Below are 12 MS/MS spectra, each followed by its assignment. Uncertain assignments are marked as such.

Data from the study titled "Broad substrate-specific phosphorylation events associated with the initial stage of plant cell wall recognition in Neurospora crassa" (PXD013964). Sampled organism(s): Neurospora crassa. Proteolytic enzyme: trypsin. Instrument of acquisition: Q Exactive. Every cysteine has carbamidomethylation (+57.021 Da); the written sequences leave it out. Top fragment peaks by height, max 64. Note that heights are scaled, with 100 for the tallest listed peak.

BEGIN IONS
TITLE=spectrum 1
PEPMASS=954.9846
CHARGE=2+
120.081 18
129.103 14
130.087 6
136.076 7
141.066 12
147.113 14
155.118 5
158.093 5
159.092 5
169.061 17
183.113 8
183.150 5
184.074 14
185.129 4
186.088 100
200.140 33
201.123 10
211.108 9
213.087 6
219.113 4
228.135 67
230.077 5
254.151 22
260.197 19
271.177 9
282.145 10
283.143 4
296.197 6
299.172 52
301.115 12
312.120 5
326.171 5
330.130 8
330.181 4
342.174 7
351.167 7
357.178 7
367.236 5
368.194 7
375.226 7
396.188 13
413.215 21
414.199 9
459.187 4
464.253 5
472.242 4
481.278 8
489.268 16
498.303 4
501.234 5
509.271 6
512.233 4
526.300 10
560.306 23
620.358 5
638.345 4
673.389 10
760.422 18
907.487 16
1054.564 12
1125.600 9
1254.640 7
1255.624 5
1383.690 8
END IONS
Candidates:
- ANINIEEAFFSLANDIK (confidence 0.99)
Elemental formula: C86H133N21O28
Intensity explained: 79%
Peak annotations: b2 186.088, int(NI) 228.135, b3 299.172, int(NI-CO) 200.140, y5 560.306, b4 413.215, y2 260.197, y7 760.422, imm F 120.081, b2-NH3 169.061, y8 907.487, y4 489.268, y1-H2O 129.103, y1 147.113, b4-NH3 396.188, y9 1054.564, int(AND) 301.115, y6 673.389, b3-NH3 282.145, int(SL) 201.123, b5 526.300, int(LAND) 414.199, y10 1125.600, a3 271.177, int(SL-H2O) 183.113, int(EEA) 330.130, y12 1383.690, y3 375.226, y11 1254.640, int(NIE) 357.178, b5-NH3 509.271, y1-NH3 130.087, a2 158.093, int(EEA-H2O) 312.120, int(ND) 230.077, y4-NH3 472.242, a5 498.303, int(AF) 219.113, int(LA) 185.129

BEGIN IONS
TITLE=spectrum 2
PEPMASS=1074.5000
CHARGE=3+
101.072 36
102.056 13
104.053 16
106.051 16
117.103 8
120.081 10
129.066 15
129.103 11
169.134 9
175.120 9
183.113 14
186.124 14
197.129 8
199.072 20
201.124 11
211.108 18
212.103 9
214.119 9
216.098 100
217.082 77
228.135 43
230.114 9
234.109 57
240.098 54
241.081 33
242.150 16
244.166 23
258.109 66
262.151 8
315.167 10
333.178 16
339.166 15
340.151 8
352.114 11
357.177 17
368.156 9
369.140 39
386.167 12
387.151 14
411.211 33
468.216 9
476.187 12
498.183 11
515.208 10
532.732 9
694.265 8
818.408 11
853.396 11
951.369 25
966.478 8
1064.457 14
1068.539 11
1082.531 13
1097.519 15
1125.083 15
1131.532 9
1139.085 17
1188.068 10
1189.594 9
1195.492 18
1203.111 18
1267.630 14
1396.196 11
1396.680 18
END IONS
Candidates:
- RGQS(ph)GQGAELMPVADRPSTATALQEQEVQS (confidence 0.90)
Elemental formula: C128H214N41O52PS
Intensity explained: 76%
Peak annotations: y2-H2O 216.098, y2-NH3 217.082, int(QE) 258.109, y2 234.109, int(QE-H2O) 240.098, int(VQ) 228.135, int(EQE-H2O) 369.140, imm Q 101.072, b4-H3PO4 411.211, b9 951.369, b24-H3PO4 2+ 1203.111, b11 1195.492, int(QEV) 357.177, b23-H3PO4 2+ 1139.085, imm M 104.053, y3 333.178, y1 106.051, int(LQ) 242.150, int(QEV-H2O) 339.166, int(GA) 129.066, b11-H3PO4 1097.519, int(EQE) 387.151, b25-H3PO4 2+ 1267.630, b10 1064.457, b22-H3PO4 2+ 1082.531, imm E 102.056, b9 2+ 476.187, int(QEQ) 386.167, b9-H3PO4 853.396, b27-H3PO4 2+ 1396.196, b16-H3PO4 2+ 818.408, y3-H2O 315.167, b23 2+ 1188.068, int(QEQE) 515.208, int(PV-CO) 169.134, int(QE-CO) 230.114, b22 2+ 1131.532, b10 2+ 532.732, int(QEQ-H2O) 368.156, int(PV) 197.129, b10-H3PO4 966.478, b6 694.265

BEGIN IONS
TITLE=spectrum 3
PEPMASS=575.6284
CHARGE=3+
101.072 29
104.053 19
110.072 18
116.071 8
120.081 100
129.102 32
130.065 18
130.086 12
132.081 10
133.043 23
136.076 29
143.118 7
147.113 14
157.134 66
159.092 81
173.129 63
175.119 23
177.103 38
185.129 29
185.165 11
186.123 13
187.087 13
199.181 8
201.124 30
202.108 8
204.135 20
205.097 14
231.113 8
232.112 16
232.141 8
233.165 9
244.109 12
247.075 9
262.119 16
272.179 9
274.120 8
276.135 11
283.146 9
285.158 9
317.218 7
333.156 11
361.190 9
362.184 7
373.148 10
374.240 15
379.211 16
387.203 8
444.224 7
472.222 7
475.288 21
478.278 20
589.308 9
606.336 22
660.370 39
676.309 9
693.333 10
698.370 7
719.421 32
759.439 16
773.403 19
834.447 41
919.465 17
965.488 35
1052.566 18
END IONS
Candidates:
- GFQFNVICVGQTGLGK (confidence 0.99)
Elemental formula: C77H121N21O22S
Intensity explained: 37%
Peak annotations: imm F 120.081, y7 660.370, a2 177.103, y1-H2O 129.102, imm Q 101.072, imm C(cam) 133.043, y5 475.288, y2 204.135, y9 919.465, y8 759.439, y4 374.240, b2 205.097, y1 147.113, b2-H2O 187.087, y2-H2O 186.123, y1-NH3 130.086, b3 333.156, b6 693.333, int(VGQ) 285.158, b6-NH3 676.309, int(FNV) 361.190, y3 317.218

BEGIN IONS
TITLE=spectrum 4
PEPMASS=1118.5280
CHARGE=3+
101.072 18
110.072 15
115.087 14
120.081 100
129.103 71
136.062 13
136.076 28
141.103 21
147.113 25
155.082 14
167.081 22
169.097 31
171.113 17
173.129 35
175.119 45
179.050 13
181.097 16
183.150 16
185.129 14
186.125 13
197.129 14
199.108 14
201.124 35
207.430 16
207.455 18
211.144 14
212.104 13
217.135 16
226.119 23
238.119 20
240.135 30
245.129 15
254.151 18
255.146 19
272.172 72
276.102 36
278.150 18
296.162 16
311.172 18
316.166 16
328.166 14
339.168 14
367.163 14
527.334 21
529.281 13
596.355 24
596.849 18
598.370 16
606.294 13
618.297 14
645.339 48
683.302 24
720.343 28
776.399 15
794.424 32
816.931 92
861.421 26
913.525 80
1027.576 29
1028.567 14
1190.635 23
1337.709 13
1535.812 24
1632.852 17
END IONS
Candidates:
- SIAASPPTS(ph)PGPTQSDFPPTFYNPFAAAAIPR (confidence 0.50)
- SIAAS(ph)PPTSPGPTQSDFPPTFYNPFAAAAIPR (confidence 0.15)
- SIAASPPT(ph)SPGPTQSDFPPTFYNPFAAAAIPR (confidence 0.05)
- SIAASPPTSPGPTQS(ph)DFPPTFYNPFAAAAIPR (confidence 0.05)
The doubt is over which residue is modified.
Peak annotations, taking the likeliest candidate: imm F 120.081, y15 2+ 816.931, y9 913.525, y2 272.172, y1 175.119, a2 173.129, b2 201.124, y10 1027.576, imm Y 136.076, y14 1535.812, y11 1190.635, y5 527.334, y2-NH3 255.146, int(PPT-H2O) 278.150, imm Q 101.072, b3-H2O 254.151, int(PT-CO) 171.113, y15 1632.852, int(IP-CO) 183.150, int(PT-H2O) 181.097, y6 598.370, int(PPT) 296.162, int(PFA) 316.166, int(FP-CO) 217.135, int(FP) 245.129, int(PT) 199.108, int(PG) 155.082, int(IP) 211.144, int(IA) 185.129, int(PFAAAA) 529.281, int(NP) 212.104, y12 1337.709, int(PPTFY) 606.294

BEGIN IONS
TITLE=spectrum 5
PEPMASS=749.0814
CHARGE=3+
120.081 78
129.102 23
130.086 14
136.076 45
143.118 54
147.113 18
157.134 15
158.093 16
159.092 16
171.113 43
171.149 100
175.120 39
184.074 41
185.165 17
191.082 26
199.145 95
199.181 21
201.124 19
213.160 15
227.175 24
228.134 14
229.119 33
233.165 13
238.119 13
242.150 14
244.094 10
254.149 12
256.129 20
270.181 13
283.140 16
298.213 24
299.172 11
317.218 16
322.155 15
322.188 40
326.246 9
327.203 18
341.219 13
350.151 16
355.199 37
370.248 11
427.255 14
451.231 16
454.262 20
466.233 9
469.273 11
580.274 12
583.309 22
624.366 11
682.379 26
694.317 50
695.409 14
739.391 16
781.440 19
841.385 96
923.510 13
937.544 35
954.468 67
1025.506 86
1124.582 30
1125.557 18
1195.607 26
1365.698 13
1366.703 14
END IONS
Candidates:
- VVVEPSAVVGLAVALFNEEFR (confidence 0.99)
Elemental formula: C104H165N25O30
Intensity explained: 67%
Peak annotations: a2 171.149, y6 841.385, b2 199.145, y8 1025.506, imm F 120.081, y7 954.468, int(AV-CO) 143.118, y5 694.317, int(AV) 171.113, y2 322.188, y1 175.120, int(PSAV) 355.199, b10 937.544, int(VE) 229.119, y9 1124.582, b7 682.379, y10 1195.607, b3 298.213, int(PSA) 256.129, int(VE-CO) 201.124, b8 781.440, int(AVVG) 327.203, y1-NH3 158.093, y3 451.231, b4 427.255, int(GLA) 242.150, int(VGLA) 341.219, int(PSA-H2O) 238.119, int(AVV) 270.181, y4 580.274, int(NE) 244.094

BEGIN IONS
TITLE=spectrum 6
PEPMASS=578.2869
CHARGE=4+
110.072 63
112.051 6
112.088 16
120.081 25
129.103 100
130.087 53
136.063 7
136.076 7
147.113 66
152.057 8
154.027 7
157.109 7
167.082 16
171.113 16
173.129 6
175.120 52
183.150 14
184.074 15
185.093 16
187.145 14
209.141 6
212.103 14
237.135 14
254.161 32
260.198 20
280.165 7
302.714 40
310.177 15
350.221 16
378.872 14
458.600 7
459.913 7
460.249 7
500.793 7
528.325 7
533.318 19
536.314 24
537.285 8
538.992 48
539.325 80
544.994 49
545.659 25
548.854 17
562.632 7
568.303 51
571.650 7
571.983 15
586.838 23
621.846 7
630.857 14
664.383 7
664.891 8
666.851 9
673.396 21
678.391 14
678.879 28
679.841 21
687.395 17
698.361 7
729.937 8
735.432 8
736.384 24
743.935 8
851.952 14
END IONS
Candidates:
- IVHVS(ph)TSSSCTAQRPPHLPR (confidence 0.65)
- IVHVSTS(ph)SSCTAQRPPHLPR (confidence 0.10)
- IVHVSTSS(ph)SCTAQRPPHLPR (confidence 0.05)
- IVHVST(ph)SSSCTAQRPPHLPR (confidence 0.05)
The doubt is over which residue is modified.
Peak annotations, taking the likeliest candidate: imm H 110.072, y1 175.120, y2-H2O 254.161, y9 2+ 536.314, y10 2+ 586.838, imm R-NH3 112.088, b3 350.221, b6-H3PO4 2+ 310.177, y11 2+ 666.851, y8 2+ 500.793, y1-H2O 157.109

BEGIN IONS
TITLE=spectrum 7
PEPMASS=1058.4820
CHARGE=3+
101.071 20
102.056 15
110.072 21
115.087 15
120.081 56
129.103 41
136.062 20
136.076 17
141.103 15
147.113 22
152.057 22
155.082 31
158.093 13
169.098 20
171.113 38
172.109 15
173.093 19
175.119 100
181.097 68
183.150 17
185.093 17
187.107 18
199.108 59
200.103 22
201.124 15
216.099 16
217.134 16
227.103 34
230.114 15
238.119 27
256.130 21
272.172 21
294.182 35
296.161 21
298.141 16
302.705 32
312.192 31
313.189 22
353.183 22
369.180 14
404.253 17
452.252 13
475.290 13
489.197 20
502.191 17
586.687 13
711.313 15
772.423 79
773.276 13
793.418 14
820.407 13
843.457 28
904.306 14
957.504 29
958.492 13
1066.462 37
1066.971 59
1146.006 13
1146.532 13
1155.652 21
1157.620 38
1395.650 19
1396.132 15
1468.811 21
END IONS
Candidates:
- RDDDSDS(ph)MTSSSVELPTIVTNAPEAASGLK (confidence 0.40)
- RDDDS(ph)DSMTSSSVELPTIVTNAPEAASGLK (confidence 0.30)
The doubt is over which residue is modified.
Peak annotations, taking the likeliest candidate: y8 772.423, y1-H2O 129.103, y12 1157.620, y10 957.504, y9 843.457, y1 147.113, y15 1468.811, b4 502.191, y4 404.253, imm E 102.056, b8-H3PO4 904.306, b10-H2O 2+ 586.687, y5 475.290, b7-H3PO4 773.276

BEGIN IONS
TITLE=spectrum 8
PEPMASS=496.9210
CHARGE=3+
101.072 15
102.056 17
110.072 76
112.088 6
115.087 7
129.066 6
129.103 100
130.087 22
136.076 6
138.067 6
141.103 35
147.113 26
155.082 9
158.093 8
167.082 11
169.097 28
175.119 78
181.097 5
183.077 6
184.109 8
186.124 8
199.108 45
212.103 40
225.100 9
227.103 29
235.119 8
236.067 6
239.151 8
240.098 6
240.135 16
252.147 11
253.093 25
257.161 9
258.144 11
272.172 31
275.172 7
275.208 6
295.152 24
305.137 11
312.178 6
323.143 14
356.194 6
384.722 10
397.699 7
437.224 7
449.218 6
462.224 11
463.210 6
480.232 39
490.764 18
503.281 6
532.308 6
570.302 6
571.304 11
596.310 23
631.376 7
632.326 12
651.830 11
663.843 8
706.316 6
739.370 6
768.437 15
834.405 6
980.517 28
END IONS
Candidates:
- APEPNPDHVEQKK (confidence 0.99)
Elemental formula: C64H101N19O22
Intensity explained: 44%
Peak annotations: y1-H2O 129.103, imm H 110.072, a2 141.103, b2 169.097, y8 980.517, y1 147.113, y10 2+ 596.310, y1-NH3 130.087, y8 2+ 490.764, imm E 102.056, imm Q 101.072, y6 768.437, y4-NH3 2+ 258.144, y11-H2O 2+ 651.830, y6 2+ 384.722, y5 631.376, y2 275.208, int(PDHVEQ) 706.316, int(PDHV) 449.218, y4 532.308

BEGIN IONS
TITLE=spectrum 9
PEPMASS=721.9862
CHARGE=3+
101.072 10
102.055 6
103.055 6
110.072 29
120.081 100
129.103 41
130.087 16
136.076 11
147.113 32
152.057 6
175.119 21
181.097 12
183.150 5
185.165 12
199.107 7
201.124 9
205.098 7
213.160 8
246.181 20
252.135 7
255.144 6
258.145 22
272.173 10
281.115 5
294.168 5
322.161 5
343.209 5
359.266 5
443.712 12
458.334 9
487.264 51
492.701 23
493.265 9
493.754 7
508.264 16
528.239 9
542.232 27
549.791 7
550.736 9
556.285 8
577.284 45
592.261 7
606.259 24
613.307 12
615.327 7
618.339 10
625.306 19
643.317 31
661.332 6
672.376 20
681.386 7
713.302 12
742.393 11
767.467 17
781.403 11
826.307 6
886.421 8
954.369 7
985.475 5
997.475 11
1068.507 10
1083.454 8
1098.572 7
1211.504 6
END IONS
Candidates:
- SGIFSSHHDDQLVSS(ph)PSQR (confidence 0.95)
- SGIFSSHHDDQLVS(ph)SPSQR (confidence 0.05)
The doubt is over which residue is modified.
Elemental formula: C87H135N28O35P
Intensity explained: 38%
Peak annotations, taking the likeliest candidate: imm F 120.081, y4 487.264, y6-H3PO4 643.317, imm H 110.072, b10 2+ 542.232, b11 2+ 606.259, b3 258.145, y1 175.119, y7-H3PO4 742.393, imm Q 101.072, b10 1083.454, y5-H3PO4 556.285, b11 1211.504, y6-H3PO4 2+ 322.161

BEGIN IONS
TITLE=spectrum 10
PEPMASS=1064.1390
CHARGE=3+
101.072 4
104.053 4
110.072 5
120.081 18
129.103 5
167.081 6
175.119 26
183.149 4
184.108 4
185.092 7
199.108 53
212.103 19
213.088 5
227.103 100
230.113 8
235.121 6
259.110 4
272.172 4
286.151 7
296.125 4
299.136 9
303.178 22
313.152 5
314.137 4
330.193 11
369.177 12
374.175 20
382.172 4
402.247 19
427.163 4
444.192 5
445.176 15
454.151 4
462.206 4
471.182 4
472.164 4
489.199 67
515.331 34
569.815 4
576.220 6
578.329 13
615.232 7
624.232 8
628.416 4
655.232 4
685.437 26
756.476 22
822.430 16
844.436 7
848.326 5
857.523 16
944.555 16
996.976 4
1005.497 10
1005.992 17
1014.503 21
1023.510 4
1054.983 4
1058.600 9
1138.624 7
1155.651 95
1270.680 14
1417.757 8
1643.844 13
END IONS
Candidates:
- QTTMMSNAS(ph)DDTAIPEFDPNSTAGILVQR (confidence 0.55)
- QTTMMSNASDDT(ph)AIPEFDPNSTAGILVQR (confidence 0.35)
- QTTMMS(ph)NASDDTAIPEFDPNSTAGILVQR (confidence 0.10)
The doubt is over which residue is modified.
Peak annotations, taking the likeliest candidate: int(PE) 227.103, y11 1155.651, int(PEFD) 489.199, int(PE-CO) 199.108, y4 515.331, y6 685.437, y1 175.119, y7 756.476, y2 303.178, int(PEF) 374.175, y3 402.247, b2-H2O 212.103, imm F 120.081, y9 944.555, y15 2+ 822.430, y8 857.523, b4-NH3 445.176, y12 1270.680, y11 2+ 578.329, y15 1643.844, int(PNS) 299.136, y10 1058.600, b2 230.113, y13 1417.757, y11-NH3 1138.624, y2-NH3 286.151, b5-NH3 576.220, b4-H2O 444.192, b8-NH3 848.326, b2-NH3 213.088, b3-H2O 313.152, y5 628.416, a1 101.072, b4 462.206, b3-NH3 314.137, imm M 104.053, y11-NH3 2+ 569.815

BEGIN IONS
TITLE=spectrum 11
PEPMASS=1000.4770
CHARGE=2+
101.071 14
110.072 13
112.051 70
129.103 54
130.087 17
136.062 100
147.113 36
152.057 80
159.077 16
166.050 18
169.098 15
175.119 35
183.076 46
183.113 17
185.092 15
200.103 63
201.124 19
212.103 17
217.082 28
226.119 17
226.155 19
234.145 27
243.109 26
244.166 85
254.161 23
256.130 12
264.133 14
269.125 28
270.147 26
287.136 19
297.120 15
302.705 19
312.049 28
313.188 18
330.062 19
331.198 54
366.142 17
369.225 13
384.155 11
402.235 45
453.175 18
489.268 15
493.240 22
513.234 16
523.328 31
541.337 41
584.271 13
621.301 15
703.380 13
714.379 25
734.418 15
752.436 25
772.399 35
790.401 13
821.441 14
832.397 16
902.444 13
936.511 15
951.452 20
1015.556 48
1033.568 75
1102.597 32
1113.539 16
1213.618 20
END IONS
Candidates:
- LSSANGAAQS(ph)PPSPNPISPK (confidence 0.95)
Elemental formula: C82H135N24O32P
Intensity explained: 46%
Peak annotations: y2 244.166, y10 1033.568, int(GAA) 200.103, y1-H2O 129.103, y3 331.198, y10-H2O 1015.556, y5 541.337, y1 147.113, y16-H3PO4 2+ 772.399, y11-H3PO4 1102.597, y5-H2O 523.328, int(ANG) 243.109, b3-H2O 270.147, y7 752.436, int(PPSPN) 493.240, y2-H2O 226.155, b2 201.124, y3-H2O 313.188, y1-NH3 130.087, b2-H2O 183.113, b6-NH3 513.234, y7-H2O 734.418, y9 936.511, imm Q 101.071, b7-NH3 584.271

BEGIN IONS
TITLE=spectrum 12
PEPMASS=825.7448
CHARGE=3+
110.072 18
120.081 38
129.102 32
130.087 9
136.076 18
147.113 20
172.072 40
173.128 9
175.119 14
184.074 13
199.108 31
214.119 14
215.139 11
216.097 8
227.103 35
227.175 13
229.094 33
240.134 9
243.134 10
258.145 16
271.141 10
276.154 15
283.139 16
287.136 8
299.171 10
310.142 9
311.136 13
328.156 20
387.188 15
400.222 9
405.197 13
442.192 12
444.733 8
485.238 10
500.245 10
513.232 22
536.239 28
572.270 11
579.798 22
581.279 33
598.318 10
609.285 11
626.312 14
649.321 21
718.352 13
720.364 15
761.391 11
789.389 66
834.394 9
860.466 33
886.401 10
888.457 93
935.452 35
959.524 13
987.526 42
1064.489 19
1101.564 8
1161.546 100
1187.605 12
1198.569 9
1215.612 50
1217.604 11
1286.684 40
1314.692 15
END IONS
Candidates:
- LDRDAFAVVNGGVPETNALMEEK (confidence 0.99)
Elemental formula: C106H171N29O37S
Intensity explained: 81%
Peak annotations: y10 1161.546, b8 888.457, b7 789.389, b12 1215.612, b9 987.526, a13 1286.684, int(NG) 172.072, imm F 120.081, int(PE) 227.103, y8 935.452, int(NGG) 229.094, y10 2+ 581.279, a8 860.466, y1-H2O 129.102, int(PE-CO) 199.108, y4 536.239, int(PETNA) 513.232, b11 2+ 579.798, y5 649.321, y1 147.113, y9 1064.489, y2-H2O 258.145, y3-H2O 387.188, y2 276.154, y6 720.364, b13 1314.692, int(PETNAL) 626.312, int(VN) 214.119, y3 405.197, b6 718.352, int(PETN) 442.192, y10-H2O 2+ 572.270, a7 761.391, int(NAL) 299.171, int(VNG) 271.141, b4 500.245, y7 834.394, y1-NH3 130.087, int(TNAL) 400.222, b10 1101.564, b8 2+ 444.733, int(TN) 216.097, int(TNA) 287.136